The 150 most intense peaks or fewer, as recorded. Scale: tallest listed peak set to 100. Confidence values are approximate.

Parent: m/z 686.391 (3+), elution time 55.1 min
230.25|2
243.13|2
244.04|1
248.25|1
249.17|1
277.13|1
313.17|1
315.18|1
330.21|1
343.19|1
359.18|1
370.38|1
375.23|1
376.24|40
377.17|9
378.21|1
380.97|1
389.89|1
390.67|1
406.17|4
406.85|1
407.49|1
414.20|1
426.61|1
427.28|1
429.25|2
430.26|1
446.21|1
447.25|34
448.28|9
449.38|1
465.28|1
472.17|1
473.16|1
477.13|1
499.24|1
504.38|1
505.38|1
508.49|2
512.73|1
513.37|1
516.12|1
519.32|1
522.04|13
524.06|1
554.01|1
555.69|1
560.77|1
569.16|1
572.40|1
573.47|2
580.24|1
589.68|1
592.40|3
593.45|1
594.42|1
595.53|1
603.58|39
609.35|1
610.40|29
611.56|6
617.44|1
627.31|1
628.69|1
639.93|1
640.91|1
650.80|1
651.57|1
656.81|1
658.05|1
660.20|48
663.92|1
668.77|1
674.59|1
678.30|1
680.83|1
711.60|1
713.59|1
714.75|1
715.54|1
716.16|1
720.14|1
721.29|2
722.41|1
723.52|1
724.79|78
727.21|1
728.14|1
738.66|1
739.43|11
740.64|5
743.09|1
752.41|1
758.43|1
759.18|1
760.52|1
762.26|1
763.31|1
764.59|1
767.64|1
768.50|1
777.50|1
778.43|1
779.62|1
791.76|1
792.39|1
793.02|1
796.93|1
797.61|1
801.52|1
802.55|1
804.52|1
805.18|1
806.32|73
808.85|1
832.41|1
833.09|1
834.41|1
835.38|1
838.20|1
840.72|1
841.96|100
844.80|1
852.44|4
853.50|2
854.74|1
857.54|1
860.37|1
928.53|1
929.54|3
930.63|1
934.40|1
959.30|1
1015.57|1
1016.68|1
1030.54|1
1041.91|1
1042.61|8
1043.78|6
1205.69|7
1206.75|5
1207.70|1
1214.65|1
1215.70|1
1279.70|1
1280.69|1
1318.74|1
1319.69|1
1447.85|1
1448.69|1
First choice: [TMT6plex]-LETIDQLYLEYAK[TMT6plex] [0.99]
Modified residues: a TMT 6/10/11-plex tag on the N-terminus and a TMT 6/10/11-plex tag on K13
Monoisotopic mass: 2056.1498 Da
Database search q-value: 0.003
Precursor neutral mass: 2056.151 Da
Cleavage: one end was not made by the enzyme
Residues whose order the peaks leave open: L1-Q6
Annotated peaks: 376.24 is y1 +K[TMT6plex], 447.25 is y2 +A, 610.40 is y3 +Y, 739.43 is y4 +E, 852.44 is y5 +L, 508.49 is y6²⁺ +Y, 929.54 is b6, 1042.61 is b7 +L, 522.04 is b7²⁺, 1205.69 is b8 +Y, 603.58 is b8²⁺, 660.20 is b9²⁺ +L, 724.79 is b10²⁺ +E, 806.32 is b11²⁺ +Y, 592.40 is y3-H2O, 377.17 is y1 isotope, 448.28 is y2 isotope, 593.45 is y3-H2O isotope, 611.56 is y3 isotope, 853.50 is y5 isotope, 930.63 is b6 isotope, 1043.78 is b7 isotope, 1206.75 is b8 isotope

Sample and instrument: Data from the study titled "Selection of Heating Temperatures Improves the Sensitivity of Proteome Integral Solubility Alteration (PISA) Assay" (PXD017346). The sample derives from Homo sapiens. The digesting enzyme was trypsin. Data were collected with CID fragmentation on Orbitrap Fusion. Fragment masses are of low resolution, good to about 0.5 m/z.